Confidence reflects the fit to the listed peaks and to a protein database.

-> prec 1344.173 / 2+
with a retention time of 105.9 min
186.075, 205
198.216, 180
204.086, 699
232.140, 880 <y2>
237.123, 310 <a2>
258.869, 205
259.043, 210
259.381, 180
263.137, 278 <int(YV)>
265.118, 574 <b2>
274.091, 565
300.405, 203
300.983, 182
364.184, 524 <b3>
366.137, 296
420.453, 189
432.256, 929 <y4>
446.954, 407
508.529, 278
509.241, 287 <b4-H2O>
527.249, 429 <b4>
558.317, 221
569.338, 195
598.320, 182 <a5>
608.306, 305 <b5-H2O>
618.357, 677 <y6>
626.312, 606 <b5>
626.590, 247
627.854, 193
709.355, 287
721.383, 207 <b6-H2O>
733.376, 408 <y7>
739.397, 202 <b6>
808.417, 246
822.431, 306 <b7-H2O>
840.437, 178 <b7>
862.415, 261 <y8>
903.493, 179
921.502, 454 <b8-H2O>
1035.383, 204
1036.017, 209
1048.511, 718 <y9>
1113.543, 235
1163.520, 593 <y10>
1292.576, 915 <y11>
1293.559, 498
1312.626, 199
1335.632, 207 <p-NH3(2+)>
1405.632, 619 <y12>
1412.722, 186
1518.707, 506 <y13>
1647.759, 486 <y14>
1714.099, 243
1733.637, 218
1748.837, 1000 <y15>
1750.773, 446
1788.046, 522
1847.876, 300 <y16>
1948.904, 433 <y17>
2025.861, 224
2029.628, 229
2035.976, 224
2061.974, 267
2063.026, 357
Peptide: TYVYVLTVTELLEDWEDSVSIGR
Probability correct: 0.99
PTMs: none | Explained intensity: 59% | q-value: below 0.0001 | Observed mass: 2686.331 Da | Stretches of unproven order: T1-Y2, S18-V19, S20-I21, G22-R23

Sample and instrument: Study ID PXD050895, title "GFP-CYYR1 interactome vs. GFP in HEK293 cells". The sample material stems from Homo sapiens. Conditions of this sample: strain: HEK293; material: cell lysate; extract: GFP-Trap affinity pull-down. enzyme=trypsin. Spectra were acquired by HCD fragmentation; the instrument was Q Exactive HF-X.